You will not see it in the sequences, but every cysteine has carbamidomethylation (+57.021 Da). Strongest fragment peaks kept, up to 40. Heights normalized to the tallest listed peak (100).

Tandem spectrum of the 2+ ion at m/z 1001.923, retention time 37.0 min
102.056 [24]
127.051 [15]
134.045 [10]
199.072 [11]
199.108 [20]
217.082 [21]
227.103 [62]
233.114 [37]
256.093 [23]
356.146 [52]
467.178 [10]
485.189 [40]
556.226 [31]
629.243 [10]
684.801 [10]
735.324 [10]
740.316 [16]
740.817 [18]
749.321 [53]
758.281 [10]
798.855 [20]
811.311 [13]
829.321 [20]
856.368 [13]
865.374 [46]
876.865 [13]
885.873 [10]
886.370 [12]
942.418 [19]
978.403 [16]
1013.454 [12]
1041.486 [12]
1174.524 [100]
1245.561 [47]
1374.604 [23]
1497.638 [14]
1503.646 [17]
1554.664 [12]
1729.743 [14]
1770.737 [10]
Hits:
- GSEPEEEAPVREDESEVD (prob. 0.99)
Chemical formula: C80H123N21O39; Calculated monoisotopic mass: 2001.8287 Da; Measured neutral mass: 2001.831 Da; Residues the ladder does not order: G1-E3, P4-E5, P9-V10, R11-E14, S15-E16
Matched peaks:
102.056 [24] (imm. E)
127.051 [15] (b2-H2O+)
134.045 [10] (y1+)
199.072 [11] (internal-SE-H2O)
199.108 [20] (internal-EP-CO)
217.082 [21] (internal-SE)
227.103 [62] (internal-EP)
233.114 [37] (y2+)
256.093 [23] (b3-H2O+)
356.146 [52] (internal-EPE)
467.178 [10] (n/a)
485.189 [40] (internal-EPEE)
556.226 [31] (internal-PEEEA)
629.243 [10] (b6+)
684.801 [10] (n/a)
735.324 [10] (n/a)
740.316 [16] (n/a)
740.817 [18] (n/a)
749.321 [53] (n/a)
758.281 [10] (b7+)
798.855 [20] (n/a)
811.311 [13] (b8-H2O+)
829.321 [20] (b8+)
856.368 [13] (y15-H2O++)
865.374 [46] (y15++)
876.865 [13] (b16-H2O++)
885.873 [10] (b16++)
886.370 [12] (b16++ isotope)
942.418 [19] (n/a)
978.403 [16] (y8+)
1013.454 [12] (n/a)
1041.486 [12] (n/a)
1174.524 [100] (y10+)
1245.561 [47] (y11+)
1374.604 [23] (y12+)
1497.638 [14] (n/a)
1503.646 [17] (y13+)
1554.664 [12] (b14+)
1729.743 [14] (y15+)
1770.737 [10] (b16+)

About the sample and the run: The origin of the sample is Homo sapiens. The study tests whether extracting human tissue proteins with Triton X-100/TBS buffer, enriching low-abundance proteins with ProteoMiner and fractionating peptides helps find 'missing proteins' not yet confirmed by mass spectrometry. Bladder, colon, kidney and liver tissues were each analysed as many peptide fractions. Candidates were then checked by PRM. Sample conditions: material: bladder tissue; method: LC-MS/MS, Q Exactive HF. Fragment ions were generated by HCD.